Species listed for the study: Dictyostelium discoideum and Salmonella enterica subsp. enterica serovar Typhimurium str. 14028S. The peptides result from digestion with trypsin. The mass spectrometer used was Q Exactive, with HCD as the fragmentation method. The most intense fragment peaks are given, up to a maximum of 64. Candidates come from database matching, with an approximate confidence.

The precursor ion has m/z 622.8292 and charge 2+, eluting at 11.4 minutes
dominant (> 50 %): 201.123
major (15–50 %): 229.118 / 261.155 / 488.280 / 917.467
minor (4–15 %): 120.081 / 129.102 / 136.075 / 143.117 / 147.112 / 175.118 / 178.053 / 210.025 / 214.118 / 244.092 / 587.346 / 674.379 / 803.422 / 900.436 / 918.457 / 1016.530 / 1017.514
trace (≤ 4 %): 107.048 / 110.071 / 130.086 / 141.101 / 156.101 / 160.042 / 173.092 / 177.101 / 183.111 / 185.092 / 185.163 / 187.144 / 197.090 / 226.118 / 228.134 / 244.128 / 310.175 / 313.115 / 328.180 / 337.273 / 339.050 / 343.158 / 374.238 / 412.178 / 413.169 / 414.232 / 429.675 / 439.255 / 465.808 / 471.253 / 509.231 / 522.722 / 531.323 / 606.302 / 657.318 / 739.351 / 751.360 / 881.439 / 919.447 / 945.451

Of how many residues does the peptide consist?
11 residues in total.

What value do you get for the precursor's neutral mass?
1243.644 Da, found by subtracting 1.00728 from the m/z and multiplying the difference by 2.

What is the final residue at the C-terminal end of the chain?
Lysine, K.

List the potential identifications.
DIVNESVNINK (confidence 99%)

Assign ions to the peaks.
129.10	y1-H2O
130.09	y1-NH3
147.11	y1
201.12	a2
214.12	internal VN
228.13	internal NI
229.12	b2
244.09	internal NE
244.13	y2-NH3
261.16	y2
310.18	b3-H2O
343.16	internal VNE
374.24	y3
414.23	internal SVNI
471.25	y4-NH3
488.28	y4
587.35	y5
674.38	y6
803.42	y7
900.44	y8-NH3
917.47	y8
1016.53	y9